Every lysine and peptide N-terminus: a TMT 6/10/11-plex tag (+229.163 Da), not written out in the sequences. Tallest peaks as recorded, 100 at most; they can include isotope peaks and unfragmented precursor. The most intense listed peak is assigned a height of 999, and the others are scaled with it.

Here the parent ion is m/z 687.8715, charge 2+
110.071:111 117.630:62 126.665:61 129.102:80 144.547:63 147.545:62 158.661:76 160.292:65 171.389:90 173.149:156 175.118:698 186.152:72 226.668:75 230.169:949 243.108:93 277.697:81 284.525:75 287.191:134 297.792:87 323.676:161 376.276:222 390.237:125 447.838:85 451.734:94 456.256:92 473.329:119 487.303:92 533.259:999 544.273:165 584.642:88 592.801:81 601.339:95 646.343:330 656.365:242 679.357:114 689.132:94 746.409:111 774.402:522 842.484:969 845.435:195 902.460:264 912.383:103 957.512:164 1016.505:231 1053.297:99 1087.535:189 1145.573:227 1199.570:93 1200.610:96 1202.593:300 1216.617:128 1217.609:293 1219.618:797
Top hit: GMDLQAGNALR
Match probability: 99%
Modifications: only the fixed ones
Mass error: -0.3 ppm
Bond coverage: 10 of 10
Residues whose order the peaks leave open: none
Matched peaks: 175.118 is y1 +R | 601.339 is y6 | 842.484 is y8 +LQ | 957.512 is y9 +D | 287.191 is b1 +G | 533.259 is b3 +MD | 646.343 is b4 +L | 774.402 is b5 +Q | 845.435 is b6 +A | 902.460 is b7 +G | 1016.505 is b8 +N | 1087.535 is b9 +A | 1200.610 is b10 +L | 456.256 is y4-NH3 | 390.237 is a2 | 746.409 is a5 | 679.357 is precursor-NH3²⁺ | 243.108 is internal-AGN | 230.169 is whole tag

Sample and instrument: Sample: Canis lupus familiaris. The sample: strain: MDCK-II. The peptides come from proteins digested with trypsin. Instrument: Orbitrap Fusion Lumos.